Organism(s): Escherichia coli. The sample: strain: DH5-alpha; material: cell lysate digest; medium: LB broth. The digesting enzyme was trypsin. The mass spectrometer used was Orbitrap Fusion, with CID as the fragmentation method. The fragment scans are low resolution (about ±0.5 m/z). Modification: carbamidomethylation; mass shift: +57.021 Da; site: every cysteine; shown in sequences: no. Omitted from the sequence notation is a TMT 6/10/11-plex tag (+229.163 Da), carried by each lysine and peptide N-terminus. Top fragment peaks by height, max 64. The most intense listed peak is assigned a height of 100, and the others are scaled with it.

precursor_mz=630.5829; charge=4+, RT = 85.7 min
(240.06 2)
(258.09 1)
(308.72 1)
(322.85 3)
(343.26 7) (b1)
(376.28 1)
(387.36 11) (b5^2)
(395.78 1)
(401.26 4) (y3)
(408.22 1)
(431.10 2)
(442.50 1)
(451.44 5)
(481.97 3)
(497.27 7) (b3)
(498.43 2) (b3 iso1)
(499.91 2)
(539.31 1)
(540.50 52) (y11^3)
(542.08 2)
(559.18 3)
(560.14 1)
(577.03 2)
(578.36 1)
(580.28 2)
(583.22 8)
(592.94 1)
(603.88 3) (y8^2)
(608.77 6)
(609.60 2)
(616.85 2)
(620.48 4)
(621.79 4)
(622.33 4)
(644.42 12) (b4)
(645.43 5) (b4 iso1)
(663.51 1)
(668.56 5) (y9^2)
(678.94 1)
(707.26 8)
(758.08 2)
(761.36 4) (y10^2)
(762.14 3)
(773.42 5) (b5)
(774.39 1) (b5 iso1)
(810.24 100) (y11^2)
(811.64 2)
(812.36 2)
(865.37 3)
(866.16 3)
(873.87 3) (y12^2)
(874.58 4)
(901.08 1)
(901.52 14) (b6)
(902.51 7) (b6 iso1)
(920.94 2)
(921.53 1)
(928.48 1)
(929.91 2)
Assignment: IPGFEQPWEEDFGKPER
Estimated confidence: 0.99
Molecular formula: C111[13C]8H173N25[15N]2O33
Calculated mass: 2518.2898 Da
Explained intensity: 70%
Source protein: Phosphoribosylformylglycinamidine synthase (purL, Q8XA46)
Location: 342-358
Taxon: Escherichia coli
Precursor neutral mass: 2518.302 Da
Residues the ladder does not order: P2-G3, E10-K14, P15-R17